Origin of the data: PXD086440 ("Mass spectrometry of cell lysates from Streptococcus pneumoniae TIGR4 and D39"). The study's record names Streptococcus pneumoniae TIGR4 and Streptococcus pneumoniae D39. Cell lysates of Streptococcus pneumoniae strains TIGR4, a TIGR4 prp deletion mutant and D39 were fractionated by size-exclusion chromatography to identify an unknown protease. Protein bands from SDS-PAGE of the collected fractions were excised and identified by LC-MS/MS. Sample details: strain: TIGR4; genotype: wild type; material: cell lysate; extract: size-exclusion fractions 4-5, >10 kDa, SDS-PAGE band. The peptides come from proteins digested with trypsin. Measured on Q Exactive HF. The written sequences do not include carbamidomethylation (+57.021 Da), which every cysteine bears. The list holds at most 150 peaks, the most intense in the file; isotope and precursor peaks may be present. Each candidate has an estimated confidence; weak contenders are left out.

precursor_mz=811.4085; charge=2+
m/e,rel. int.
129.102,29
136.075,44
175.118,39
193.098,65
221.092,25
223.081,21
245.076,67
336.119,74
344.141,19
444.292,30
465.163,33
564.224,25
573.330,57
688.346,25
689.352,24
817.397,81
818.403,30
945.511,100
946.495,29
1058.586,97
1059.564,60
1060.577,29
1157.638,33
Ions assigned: 175.12 is y_1 +R; 444.29 is y_4 +AVV; 573.33 is y_5 +E; 817.40 is y_7 +ED; 945.51 is y_8 +K; 1058.59 is y_9 +L; 1157.64 is y_10 +V; 221.09 is b_2 +GY; 336.12 is b_3 +D; 465.16 is b_4 +E; 564.22 is b_5 +V; 193.10 is a_2; 245.08 is internal DE; 344.14 is internal DEV; 136.08 is imm. Y; 818.40 is y_7 isotope
Top candidate: GYDEVLKEDEAVVR
Chance of being right: 0.99
Modified residues: none
Formula: C70H112N18O26
Error: +1.8 ppm
Bonds covered: 9 of 13
Protein: Endolytic murein transglycosylase (mltG, A0A0H2ZLQ1)
Position in protein: 26-39
Species: Streptococcus pneumoniae
Precursor neutral mass: 1620.802 Da
Order taken from the database: G1-Y2, E8-D9, A11-V13